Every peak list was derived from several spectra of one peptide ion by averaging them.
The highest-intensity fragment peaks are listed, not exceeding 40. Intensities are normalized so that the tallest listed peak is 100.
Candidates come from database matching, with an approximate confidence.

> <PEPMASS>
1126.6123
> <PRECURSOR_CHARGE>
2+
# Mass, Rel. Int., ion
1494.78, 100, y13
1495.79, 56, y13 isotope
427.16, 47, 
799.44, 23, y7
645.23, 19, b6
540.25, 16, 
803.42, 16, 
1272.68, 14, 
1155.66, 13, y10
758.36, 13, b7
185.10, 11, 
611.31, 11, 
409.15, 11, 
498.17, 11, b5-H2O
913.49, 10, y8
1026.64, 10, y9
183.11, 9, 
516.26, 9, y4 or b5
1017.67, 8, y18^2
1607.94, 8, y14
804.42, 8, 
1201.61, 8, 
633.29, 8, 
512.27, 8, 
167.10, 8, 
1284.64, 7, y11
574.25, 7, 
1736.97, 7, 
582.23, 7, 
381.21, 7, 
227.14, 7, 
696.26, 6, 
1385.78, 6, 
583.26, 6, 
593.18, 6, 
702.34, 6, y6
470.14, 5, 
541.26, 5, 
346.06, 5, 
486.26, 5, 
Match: AFPSLEIPLEELNPSVDLLR - 0.99
Modifications: none
Chemical formula: C103H166N24O32
Share of listed intensity explained: 54%
Backbone bonds with an ion: 9 of 19
Order not shown by the fragments: A1-F2, P3-E6, P8-L9, S15-R20

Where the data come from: Taxonomy: Zea mays. Tandem mass spectra were obtained by HCD. Fragment m/z values are accurate only to about 0.5.